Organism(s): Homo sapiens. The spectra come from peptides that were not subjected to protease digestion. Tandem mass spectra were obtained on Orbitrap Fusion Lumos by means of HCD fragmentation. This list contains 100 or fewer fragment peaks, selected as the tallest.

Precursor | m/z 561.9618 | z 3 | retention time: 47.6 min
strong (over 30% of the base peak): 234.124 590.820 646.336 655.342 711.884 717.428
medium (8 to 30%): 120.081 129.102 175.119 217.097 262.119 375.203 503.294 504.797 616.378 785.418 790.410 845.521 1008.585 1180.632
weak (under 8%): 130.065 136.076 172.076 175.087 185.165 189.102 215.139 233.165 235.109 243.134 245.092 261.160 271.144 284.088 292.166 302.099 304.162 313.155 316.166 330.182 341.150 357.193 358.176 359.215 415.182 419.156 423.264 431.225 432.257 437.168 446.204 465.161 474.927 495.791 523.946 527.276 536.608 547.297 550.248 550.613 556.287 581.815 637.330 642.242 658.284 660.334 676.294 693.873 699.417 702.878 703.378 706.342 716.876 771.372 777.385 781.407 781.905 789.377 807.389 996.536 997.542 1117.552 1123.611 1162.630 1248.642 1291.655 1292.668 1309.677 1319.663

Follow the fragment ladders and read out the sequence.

Precursor record: m/z 561.9618 | charge 3+ | neutral mass 1682.864 Da.

y fragments, read from the C-terminus, starting with one water and one proton (19.018):
y1 175.119: +156.101 = R
y2 304.162: +129.043 = E
y3 432.257: +128.095 = K
y4 503.294: +71.037 = A
y5 616.378: +113.084 = L/I
y6 717.428: +101.050 = T
y7 845.521: +128.093 = K
y8 1008.585: +163.064 = Y
y9 1123.611: +115.026 = D
y10 1180.632: +57.021 = G
y11 1309.677: +129.045 = E
MH+ minus the last y ion: 374.19 = a stretch that the mass alone does not identify

The b ladder begins at 1.007 (a proton) and is read from the N-terminus:
b2 262.119: +261.112 = maybe F + N; order not shown
b3 375.203: +113.084 = L/I
b? 676.294: +301.091 = maybe D + W; order not shown

Combined: [gap 261.112]LEGDYKTLAKER. These steps give only the mass of each gap. L stands for leucine or isoleucine, which have the same mass.

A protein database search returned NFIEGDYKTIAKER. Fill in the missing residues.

261.112 = NF (calculated 261.111)
The whole peptide comes to 1682.863 Da, against 1682.864 measured.

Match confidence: 0.99
Peak identities: y12^2 = 711.884, y11^2 = 655.342, a2 = 234.124, y10^2 = 590.820, y6 = 717.428, y11-H2O^2 = 646.336, b2 = 262.119, y8^2 = 504.797, y4 = 503.294, immonium F = 120.081, y7 = 845.521, y5 = 616.378, b3 = 375.203, y13^2 = 785.418, y10 = 1180.632, y1 = 175.119, y8 = 1008.585, internal-FI-CO = 233.165, internal-TI = 215.139, y3 = 432.257, immonium Y = 136.076, y12-H2O^2 13C = 703.378, internal-IE = 243.134, y7^2 = 423.264, y12-H2O^2 = 702.878, internal-IEGD = 415.182, internal-YK = 292.166, y10-H2O^2 = 581.815, internal-EGD = 302.099, y2 = 304.162, b2-NH3 = 245.092, y11 = 1309.677, internal-FI = 261.160, precursor-NH3^3 = 556.287, internal-EGDY = 465.161, internal-EGD-H2O = 284.088, b3-NH3 = 358.176, b6 = 676.294, y9 = 1123.611, y8-H2O^2 = 495.791, b3-H2O = 357.193, y6-H2O = 699.417, y11-H2O 13C = 1292.668, y13^3 = 523.946, y12^3 = 474.927, y6^2 = 359.215, y10-H2O = 1162.630, y11-H2O = 1291.655, b6-H2O = 658.284